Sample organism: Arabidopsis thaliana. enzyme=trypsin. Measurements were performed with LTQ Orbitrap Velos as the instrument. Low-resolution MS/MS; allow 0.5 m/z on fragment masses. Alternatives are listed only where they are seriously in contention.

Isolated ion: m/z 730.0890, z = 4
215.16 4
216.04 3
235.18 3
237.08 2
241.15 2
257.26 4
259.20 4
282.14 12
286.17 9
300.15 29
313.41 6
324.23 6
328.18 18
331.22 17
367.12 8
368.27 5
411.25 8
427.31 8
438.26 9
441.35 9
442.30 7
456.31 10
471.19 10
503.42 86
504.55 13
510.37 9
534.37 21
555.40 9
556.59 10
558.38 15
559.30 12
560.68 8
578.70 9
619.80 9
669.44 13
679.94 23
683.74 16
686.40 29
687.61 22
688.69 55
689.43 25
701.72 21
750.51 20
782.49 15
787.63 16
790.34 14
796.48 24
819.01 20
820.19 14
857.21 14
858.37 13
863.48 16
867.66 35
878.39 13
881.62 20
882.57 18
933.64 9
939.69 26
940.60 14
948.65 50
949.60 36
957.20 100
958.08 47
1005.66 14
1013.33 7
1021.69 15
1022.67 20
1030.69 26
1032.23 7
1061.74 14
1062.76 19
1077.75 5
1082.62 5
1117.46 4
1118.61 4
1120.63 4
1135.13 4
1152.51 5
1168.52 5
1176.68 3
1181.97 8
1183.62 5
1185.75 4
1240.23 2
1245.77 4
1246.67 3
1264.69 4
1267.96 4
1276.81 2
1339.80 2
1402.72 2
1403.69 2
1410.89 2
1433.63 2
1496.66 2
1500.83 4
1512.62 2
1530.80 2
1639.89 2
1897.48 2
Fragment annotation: y3 = 331.22, y5 = 558.38, y9 = 1005.66, y9++ = 503.42, y10 = 1120.63, y13++ = 750.51, y14++ = 819.01, y15++ = 867.66, y15+++ = 578.70, y17++ = 1013.33, y18++ = 1061.74, y22+++ = 878.39, b3 = 286.17, b16++ = 957.20, b17++ = 1030.69, b20+++ = 787.63, y4-H2O = 441.35, b11-NH3 = 1264.69, b7 or y20+++ = 796.48, y16++ or b16-NH3++ = 948.65, b17-H2O++ or b9 = 1021.69
Peptide call: NGNMNHKPQYPHSYEDFKGDVQPSK (prob. 99%)
Elemental formula: C127H185N37O41S | Mass error: +0.7 ppm | Backbone bonds with an ion: 11 of 24 | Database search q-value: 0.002